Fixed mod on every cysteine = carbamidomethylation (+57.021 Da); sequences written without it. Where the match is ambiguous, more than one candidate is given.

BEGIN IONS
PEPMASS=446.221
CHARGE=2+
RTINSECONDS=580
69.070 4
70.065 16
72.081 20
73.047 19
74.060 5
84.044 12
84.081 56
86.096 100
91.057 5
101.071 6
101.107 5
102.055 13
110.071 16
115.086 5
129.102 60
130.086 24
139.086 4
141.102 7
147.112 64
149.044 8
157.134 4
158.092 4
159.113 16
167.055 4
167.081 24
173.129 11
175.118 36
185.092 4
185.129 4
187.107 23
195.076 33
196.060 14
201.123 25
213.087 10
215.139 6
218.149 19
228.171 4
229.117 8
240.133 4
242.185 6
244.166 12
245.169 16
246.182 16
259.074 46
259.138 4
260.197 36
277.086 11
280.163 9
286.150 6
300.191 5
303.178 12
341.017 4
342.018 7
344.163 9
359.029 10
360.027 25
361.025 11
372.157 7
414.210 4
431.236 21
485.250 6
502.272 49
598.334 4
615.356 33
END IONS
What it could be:
#1 EM[+15.9949]IAQQR (99%)
Formula: C35H62N12O13S; Calculated monoisotopic mass: 890.4280 Da; Explained intensity: 35%; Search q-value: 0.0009; From protein: Survival of motor neuron-related-splicing factor 30 (SMNDC1, O75940); Protein positions: 144-150; Organism: Homo sapiens
Peak labels: 86.096 imm. L/I, 502.272 y4, 259.074 b2-H2O, 175.118 y1, 615.356 y5, 431.236 y3, 102.055 a1, 303.178 y2, 84.044 imm. E-H2O, 277.086 b2, 213.087 b2-CH4SO, 372.157 b3-H2O, 286.150 y2-NH3, 101.071 imm. Q, 485.250 y4-NH3, 414.210 y3-NH3, 598.334 y5-NH3, 158.092 y1-NH3

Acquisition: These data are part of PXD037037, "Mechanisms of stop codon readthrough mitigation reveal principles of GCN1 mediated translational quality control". The study's record names Caenorhabditis elegans and Homo sapiens. The digest was prepared with trypsin. The instrument in this experiment was Q Exactive HF; ions were fragmented by HCD.